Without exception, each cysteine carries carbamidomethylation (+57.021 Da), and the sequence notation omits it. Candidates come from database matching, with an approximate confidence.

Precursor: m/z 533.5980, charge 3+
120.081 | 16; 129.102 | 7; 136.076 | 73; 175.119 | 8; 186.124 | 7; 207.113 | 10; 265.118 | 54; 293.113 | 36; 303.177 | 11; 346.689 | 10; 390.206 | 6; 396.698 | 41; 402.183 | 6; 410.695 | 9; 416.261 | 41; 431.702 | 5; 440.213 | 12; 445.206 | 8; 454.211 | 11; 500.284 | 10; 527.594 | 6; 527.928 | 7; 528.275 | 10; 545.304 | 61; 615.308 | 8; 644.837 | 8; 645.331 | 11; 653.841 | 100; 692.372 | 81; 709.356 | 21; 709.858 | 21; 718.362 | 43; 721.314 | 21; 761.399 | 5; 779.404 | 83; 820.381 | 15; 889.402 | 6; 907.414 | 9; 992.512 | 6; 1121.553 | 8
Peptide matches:
1. YEGKENVSFELQR (0.99)
PTMs: none
Calculated monoisotopic mass: 1597.7736 Da
Intensity explained: 90%
Backbone bonds with an ion: 11 of 12
Order not fixed by the main ion series: G3-K4
Explained peaks: 120.081 [immonium F] | 136.076 [immonium Y] | 175.119 [y1+] | 186.124 [int(GK)] | 265.118 [a2+] | 293.113 [b2+] | 303.177 [y2+] | 346.689 [y5++] | 390.206 [y6++] | 402.183 [b7-NH3++] | 410.695 [b7++] | 416.261 [y3+] | 445.206 [b8-H2O++] | 454.211 [b8++] | 527.594 [prec-H2O+++] | 527.928 [prec-NH3+++] | 528.275 [y4-NH3+] | 545.304 [y4+] | 644.837 [y11-H2O++] | 645.331 [y11-NH3++] | 653.841 [y11++] | 692.372 [y5+] | 709.356 [y12-H2O++] | 709.858 [y12-H2O++ iso1] | 718.362 [y12++] | 721.314 [b6+] | 761.399 [y6-H2O+] | 779.404 [y6+] | 820.381 [b7+] | 889.402 [b8-H2O+] | 907.414 [b8+] | 992.512 [y8+] | 1121.553 [y9+]

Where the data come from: Sample details: run type: standard. Fragmentation | HCD. Sample: chemically synthesised peptides.